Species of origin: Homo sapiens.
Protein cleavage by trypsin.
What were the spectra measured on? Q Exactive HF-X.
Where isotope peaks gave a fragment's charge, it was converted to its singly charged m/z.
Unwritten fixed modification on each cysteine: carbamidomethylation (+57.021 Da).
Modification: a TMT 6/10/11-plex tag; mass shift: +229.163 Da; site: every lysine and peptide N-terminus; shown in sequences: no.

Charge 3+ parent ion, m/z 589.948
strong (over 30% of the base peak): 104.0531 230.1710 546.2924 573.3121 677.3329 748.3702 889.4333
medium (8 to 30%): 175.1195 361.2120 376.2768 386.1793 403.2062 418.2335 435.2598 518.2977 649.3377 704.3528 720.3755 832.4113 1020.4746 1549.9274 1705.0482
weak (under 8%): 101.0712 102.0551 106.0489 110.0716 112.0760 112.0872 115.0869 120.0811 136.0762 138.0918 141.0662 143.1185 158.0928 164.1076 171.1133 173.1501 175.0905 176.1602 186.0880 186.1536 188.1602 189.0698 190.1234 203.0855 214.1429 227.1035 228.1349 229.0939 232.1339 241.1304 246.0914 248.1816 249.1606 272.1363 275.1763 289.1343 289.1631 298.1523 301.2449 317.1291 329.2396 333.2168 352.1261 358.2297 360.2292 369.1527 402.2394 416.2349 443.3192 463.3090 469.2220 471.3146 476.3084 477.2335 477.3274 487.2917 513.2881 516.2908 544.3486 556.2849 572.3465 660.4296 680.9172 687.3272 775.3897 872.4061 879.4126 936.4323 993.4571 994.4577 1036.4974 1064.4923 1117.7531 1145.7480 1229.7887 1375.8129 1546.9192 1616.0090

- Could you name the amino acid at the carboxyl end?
  Arginine, written R.

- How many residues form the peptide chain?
  It has 15 residues.

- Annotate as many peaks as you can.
  y1+ = 175.1195 | y2+ = 289.1631 | y3+ = 403.2062 | y4+ = 516.2908 | y5+ = 573.3121 | y6+ = 704.3528 | y7+ = 775.3897 | y8+ = 832.4113 | y9+ = 889.4333 | y10+ = 1020.4746 | b1+ = 361.2120 | b2+ = 418.2335 | b3+ = 546.2924 | b4+ = 677.3329 | b5+ = 748.3702 | b6+ = 879.4126 | b7+ = 936.4323 | b8+ = 993.4571 | b9+ = 1064.4923 | y1-NH3+ = 158.0928 | y2-NH3+ = 272.1363 | y3-NH3+ = 386.1793 | y5-NH3+ = 556.2849 | y6-NH3+ = 687.3272 | y9-NH3+ = 872.4061 | a1+ = 333.2168 | a3+ = 518.2977 | a4+ = 649.3377 | a5+ = 720.3755 | a9+ = 1036.4974 | int. GI-CO = 143.1185 | int. GI = 171.1133 | int. MA-CO = 175.0905 | int. GQ = 186.0880 | int. MG = 189.0698 | int. MA = 203.0855 | int. IN = 228.1349 | int. NN = 229.0939 | int. MGG = 246.0914 | int. GQM = 317.1291 | Imm-Q = 101.0712 | Imm-M = 104.0531 | Imm-R-NH3 = 112.0872 | whole tag = 230.1710

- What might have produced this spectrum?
  MGQMAMGGAMGINNR
Assignment confidence: 0.99